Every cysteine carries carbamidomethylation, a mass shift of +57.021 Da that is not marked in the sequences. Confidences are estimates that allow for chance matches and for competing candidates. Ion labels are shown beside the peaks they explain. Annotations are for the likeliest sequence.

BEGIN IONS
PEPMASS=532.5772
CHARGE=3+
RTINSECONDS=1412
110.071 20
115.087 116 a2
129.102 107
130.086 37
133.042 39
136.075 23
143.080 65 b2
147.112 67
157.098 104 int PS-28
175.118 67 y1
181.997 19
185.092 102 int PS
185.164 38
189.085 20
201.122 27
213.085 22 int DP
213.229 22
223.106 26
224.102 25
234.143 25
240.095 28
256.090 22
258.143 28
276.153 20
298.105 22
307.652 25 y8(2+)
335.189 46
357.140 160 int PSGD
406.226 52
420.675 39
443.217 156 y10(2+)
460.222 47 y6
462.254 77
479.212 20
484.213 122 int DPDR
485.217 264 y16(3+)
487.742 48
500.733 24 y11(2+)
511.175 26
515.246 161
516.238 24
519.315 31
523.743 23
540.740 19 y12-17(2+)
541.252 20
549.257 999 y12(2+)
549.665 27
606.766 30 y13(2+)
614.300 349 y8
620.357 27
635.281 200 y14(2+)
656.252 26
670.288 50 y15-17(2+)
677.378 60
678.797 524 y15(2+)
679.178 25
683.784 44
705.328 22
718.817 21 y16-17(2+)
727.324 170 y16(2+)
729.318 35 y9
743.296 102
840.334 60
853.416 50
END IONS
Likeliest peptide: AAPSGDPDRDPGGGGGGR
How sure: confident, 99%
Calculated mass: 1594.7084 Da; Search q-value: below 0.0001; Protein match: Neuroligin 4-like (Nlgn4l, B0F2B4); Residues: 688-705; Species: Mus musculus; Precursor neutral mass: 1594.710 Da; Order taken from the database: P11-G12
Likely interfering peptide: EGSDGTLATSK (2+, m/z 533.26): 147.112 is y1, 234.143 is y2, 335.189 is y3, 406.226 is y4, 519.315 is y5, 620.357 is y6, 677.378 is y7

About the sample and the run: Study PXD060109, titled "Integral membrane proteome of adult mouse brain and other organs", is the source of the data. Sample origin: Mus musculus. Sample details: genotype: wild type; material: forebrain; extract: integral membrane fraction (carbonate-extracted); time: adult. For digestion, trypsin was used.